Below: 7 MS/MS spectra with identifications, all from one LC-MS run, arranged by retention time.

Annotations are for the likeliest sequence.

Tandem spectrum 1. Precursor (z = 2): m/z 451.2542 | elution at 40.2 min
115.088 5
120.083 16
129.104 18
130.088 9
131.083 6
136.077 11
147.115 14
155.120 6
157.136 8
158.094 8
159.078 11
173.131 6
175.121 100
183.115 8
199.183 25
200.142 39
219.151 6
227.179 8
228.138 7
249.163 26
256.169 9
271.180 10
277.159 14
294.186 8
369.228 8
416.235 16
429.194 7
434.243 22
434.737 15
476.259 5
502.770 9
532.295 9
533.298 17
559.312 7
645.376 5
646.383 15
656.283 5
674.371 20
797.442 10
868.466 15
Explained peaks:
- 147.115: y1
- 674.371: y5
- 228.138: b2
- 130.088: y1-NH3
- 200.142: a2
Leading candidate: NINWQVK
Estimated probability: 0.85

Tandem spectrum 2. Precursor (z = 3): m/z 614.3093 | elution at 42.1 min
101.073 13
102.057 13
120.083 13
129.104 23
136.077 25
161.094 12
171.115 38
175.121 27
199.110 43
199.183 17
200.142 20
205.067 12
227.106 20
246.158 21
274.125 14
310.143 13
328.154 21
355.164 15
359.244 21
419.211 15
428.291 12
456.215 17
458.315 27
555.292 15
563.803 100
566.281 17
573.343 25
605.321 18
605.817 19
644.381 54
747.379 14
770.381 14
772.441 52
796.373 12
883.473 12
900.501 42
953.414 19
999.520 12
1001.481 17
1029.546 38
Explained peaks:
- 175.121: y1
- 419.211: y3
- 566.281: y4
- 796.373: y6
- 747.379: b6
- 101.073: imm(Q)
- 102.057: imm(E)
- 120.083: imm(F)
Leading candidate: M[+15.9949]KETLQLGQTEFPM[+15.9949]R
Estimated probability: 0.90

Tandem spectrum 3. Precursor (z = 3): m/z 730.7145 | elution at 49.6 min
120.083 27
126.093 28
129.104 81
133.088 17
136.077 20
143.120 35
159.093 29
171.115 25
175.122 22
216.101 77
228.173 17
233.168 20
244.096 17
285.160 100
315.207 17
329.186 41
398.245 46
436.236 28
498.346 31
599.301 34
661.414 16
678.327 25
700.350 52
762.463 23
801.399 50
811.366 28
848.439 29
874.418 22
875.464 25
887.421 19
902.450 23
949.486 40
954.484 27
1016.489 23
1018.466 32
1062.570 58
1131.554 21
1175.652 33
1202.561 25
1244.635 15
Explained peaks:
- 175.122: y1
- 436.236: y3
- 599.301: y4
- 700.350: y5
- 801.399: y6
- 902.450: y7
- 1016.489: y8
- 1202.561: y10
- 228.173: b2
- 875.464: b8
- 120.083: imm(F)
- 136.077: imm(Y)
Leading candidate: VKFSAVDQLGENTTTYFNR
Estimated probability: 0.90

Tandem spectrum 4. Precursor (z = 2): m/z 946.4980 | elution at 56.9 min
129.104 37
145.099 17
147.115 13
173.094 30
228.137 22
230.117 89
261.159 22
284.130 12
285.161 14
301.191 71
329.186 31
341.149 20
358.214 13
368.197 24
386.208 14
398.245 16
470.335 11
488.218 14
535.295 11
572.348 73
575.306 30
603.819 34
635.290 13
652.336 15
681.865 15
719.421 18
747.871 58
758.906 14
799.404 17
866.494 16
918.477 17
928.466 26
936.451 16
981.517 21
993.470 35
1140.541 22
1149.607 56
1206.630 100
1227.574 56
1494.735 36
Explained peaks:
- 936.451: y8
- 993.470: y9
- 1140.541: y10
- 1227.574: y11
- 1494.735: y14
- 747.871: y14++
- 398.245: b4
- 535.295: b6-NH3
- 285.161: internal-GLN
Leading candidate: LGLNPGISFGPNGSQFMR
Estimated probability: 0.90

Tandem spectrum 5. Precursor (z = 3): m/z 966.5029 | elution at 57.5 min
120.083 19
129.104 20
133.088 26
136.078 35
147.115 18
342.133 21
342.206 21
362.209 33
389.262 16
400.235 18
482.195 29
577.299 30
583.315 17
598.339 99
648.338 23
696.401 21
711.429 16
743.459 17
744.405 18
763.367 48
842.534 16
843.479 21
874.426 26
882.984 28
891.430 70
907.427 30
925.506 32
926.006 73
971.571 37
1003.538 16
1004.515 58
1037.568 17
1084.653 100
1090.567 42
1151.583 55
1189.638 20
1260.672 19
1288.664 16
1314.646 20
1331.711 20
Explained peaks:
- 147.115: y1
- 362.209: y3
- 577.299: y5
- 648.338: y6
- 763.367: y7
- 891.430: y8
- 1004.515: y9
- 1151.583: y10
- 1314.646: y11
- 907.427: y16++
- 389.262: b3
- 743.459: b7
- 842.534: b8
- 971.571: b9
- 1084.653: b10
- 129.104: y1-H2O
- 342.133: internal-PDE
- 342.206: internal-IVE
- 583.315: internal-PGSIVE
- 120.083: imm(F)
- 136.078: imm(Y)
Leading candidate: KIFPGSIVEIPDEGTYFIQDASQSQK
Estimated probability: 0.99

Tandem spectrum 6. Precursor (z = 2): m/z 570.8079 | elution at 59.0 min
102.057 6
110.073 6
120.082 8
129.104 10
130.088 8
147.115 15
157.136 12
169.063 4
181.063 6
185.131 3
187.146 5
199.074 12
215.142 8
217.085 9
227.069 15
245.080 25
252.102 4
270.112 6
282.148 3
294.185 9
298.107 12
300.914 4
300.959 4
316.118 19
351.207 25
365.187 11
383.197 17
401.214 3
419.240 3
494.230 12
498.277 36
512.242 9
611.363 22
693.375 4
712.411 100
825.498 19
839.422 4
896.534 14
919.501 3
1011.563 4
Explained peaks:
- 147.115: y1
- 294.185: y2
- 351.207: y3
- 498.277: y4
- 611.363: y5
- 712.411: y6
- 825.498: y7
- 896.534: y8
- 1011.563: y9
- 245.080: b2
- 316.118: b3
- 129.104: y1-H2O
- 130.088: y1-NH3
- 227.069: b2-H2O
- 298.107: b3-H2O
- 512.242: b5-H2O
- 102.057: a1
- 217.085: a2
- 157.136: internal-AI-CO
- 185.131: internal-AI
- 187.146: internal-IT-CO
- 215.142: internal-IT
- 120.082: imm(F)
Leading candidate: EDAITLFGFK
Estimated probability: 0.99

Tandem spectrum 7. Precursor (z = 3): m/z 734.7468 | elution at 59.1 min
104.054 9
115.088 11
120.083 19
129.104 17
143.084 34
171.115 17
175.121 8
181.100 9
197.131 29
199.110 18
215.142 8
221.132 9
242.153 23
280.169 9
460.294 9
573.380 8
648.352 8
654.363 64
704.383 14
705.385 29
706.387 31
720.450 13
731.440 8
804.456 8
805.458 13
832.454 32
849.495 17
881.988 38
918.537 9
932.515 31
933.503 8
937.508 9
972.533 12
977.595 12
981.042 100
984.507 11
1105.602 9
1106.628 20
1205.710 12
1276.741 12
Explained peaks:
- 175.121: y1
- 460.294: y4
- 573.380: y5
- 720.450: y6
- 849.495: y7
- 977.595: y8
- 1106.628: y9
- 1205.710: y10
- 1276.741: y11
- 832.454: y14++
- 881.988: y15++
- 932.515: y16++
- 981.042: y17++
- 654.363: y17+++
- 143.084: b2
- 242.153: b3
- 972.533: y17-NH3++
- 115.088: a2
- 171.115: internal-AV
- 181.100: internal-PT-H2O
- 197.131: internal-VP
- 199.110: internal-PT
- 215.142: internal-LT
- 120.083: imm(F)
Leading candidate: AAVPTVSNWAVEKEFLTLAR
Estimated probability: 0.99

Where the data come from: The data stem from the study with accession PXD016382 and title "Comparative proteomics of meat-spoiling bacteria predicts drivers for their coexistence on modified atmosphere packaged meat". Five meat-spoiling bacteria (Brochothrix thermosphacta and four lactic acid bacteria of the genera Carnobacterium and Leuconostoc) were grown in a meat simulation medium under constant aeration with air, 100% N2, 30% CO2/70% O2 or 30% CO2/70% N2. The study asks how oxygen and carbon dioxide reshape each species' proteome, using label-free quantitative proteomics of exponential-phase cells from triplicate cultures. The sample: material: bacterial cells; medium: meat simulation medium; time: exponential growth phase. Cleaved with trypsin. Spectra from Q Exactive HF-X, fragmentation method HCD.